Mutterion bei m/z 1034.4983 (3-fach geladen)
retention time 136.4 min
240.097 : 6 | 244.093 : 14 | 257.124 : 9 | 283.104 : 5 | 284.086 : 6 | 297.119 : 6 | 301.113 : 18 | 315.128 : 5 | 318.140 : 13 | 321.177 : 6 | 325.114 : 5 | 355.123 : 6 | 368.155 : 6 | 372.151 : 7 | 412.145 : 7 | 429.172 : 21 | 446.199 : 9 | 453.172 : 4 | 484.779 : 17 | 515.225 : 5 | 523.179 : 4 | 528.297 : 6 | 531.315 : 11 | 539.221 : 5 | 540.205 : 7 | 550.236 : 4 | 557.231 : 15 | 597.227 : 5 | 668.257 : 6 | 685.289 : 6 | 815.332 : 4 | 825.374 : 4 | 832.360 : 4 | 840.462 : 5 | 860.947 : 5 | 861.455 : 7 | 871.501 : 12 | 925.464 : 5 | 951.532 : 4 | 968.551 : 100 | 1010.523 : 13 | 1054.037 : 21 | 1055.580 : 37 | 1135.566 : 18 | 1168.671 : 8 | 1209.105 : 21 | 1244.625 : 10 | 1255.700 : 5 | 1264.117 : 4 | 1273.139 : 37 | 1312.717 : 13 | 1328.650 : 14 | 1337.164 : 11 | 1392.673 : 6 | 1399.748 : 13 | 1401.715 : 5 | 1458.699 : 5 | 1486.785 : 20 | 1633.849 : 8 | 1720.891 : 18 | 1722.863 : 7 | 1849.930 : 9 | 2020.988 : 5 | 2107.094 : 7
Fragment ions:
m/z 321.177: y3+ +SSK
m/z 531.315: y5+ +PL
m/z 871.501: y8+ +PSR
m/z 968.551: y9+ +P
m/z 484.779: y9++
m/z 1055.580: y10+ +S
m/z 528.297: y10++
m/z 1168.671: y11+ +L
m/z 1255.700: y12+ +S
m/z 1312.717: y13+ +G
m/z 1399.748: y14+ +S
m/z 1486.785: y15+ +S
m/z 1633.849: y16+ +F
m/z 1720.891: y17+ +S
m/z 860.947: y17++
m/z 1849.930: y18+ +E
m/z 925.464: y18++
m/z 1010.523: y20++ +GL
m/z 2107.094: y21+ +S
m/z 1054.037: y21++
m/z 1135.566: y22++ +Y
m/z 1209.105: y23++ +F
m/z 1244.625: y24++ +A
m/z 1273.139: y25++ +G
m/z 1337.164: y26++ +Q
m/z 1458.699: y28++ +DQ
m/z 301.113: b3+ +NAD
m/z 429.172: b4+ +Q
m/z 557.231: b5+ +Q
m/z 685.289: b7+ +GA
m/z 832.360: b8+ +F
m/z 951.532: y9-NH3+
m/z 1264.117: y25-H2O++
m/z 1328.650: y26-NH3++
m/z 1392.673: y27-NH3++
m/z 283.104: b3-H2O+
m/z 284.086: b3-NH3+
m/z 412.145: b4-NH3+
m/z 539.221: b5-H2O+
m/z 540.205: b5-NH3+
m/z 597.227: b6-NH3+
m/z 668.257: b7-NH3+
m/z 815.332: b8-NH3+
m/z 244.093: int(DQ)
m/z 257.124: int(QQ)
m/z 315.128: int(ADQ)
m/z 372.151: int(DQQ)
m/z 861.455: y17++ 13C
Leading candidate: NADQQGAFYSGLESFSSGSLSPPSRPLSSK 99%
Mods: none
Precursor error: -0.2 ppm
Source protein: Protein PAL1 (PAL1, Q05518)
Position in protein: 76-105
Order not fixed by the main ion series: N1-A2, G11-L12, P23-R25, P26-L27, S28-K30

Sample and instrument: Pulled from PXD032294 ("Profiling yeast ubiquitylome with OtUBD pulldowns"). Material from Saccharomyces cerevisiae was analysed. The protease here was trypsin. The instrument in this experiment was Q Exactive.